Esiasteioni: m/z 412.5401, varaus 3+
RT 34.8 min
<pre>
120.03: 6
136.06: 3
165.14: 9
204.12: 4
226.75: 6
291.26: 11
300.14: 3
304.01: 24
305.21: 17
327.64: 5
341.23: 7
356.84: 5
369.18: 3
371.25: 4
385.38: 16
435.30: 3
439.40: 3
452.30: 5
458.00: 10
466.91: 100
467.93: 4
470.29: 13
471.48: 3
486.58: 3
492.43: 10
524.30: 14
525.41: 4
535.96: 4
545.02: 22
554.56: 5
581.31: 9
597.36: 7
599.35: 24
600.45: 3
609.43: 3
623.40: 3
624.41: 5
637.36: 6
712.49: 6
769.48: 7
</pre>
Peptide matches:
- (fo)-FKYGIEEHGK (prob. 0.65)
- FK(fo)YGIEEHGK (prob. 0.25)
Identified fragments (first sequence): immonium F = 120.03, immonium Y = 136.06, y2 = 204.12, y5-H2O^2 = 291.26, y5^2 = 300.14, y3 = 341.23, y6^2 = 356.84, y7^2 = 385.38, y4-H2O = 452.30, y8-H2O^2 = 458.00, y8^2 = 466.91, y4 = 470.29, y4+i = 471.48, b4 = 524.30, b4+i = 525.41, y5-H2O = 581.31, y5 = 599.35, y5+i = 600.45, b5 = 637.36, y6 = 712.49, y7 = 769.48

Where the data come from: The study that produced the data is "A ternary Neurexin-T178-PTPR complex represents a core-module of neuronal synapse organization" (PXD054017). Species listed for the study: Mus musculus and Rattus norvegicus. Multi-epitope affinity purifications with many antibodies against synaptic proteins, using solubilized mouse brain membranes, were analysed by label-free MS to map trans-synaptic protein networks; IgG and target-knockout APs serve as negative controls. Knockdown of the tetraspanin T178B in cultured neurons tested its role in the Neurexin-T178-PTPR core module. Sample conditions: material: brain membrane fraction; treatment: affinity purification with anti-XKR6; method: Orbitrap Elite, CID top10. Proteins were proteolysed with trypsin. Low-resolution MS/MS; allow 0.5 m/z on fragment masses.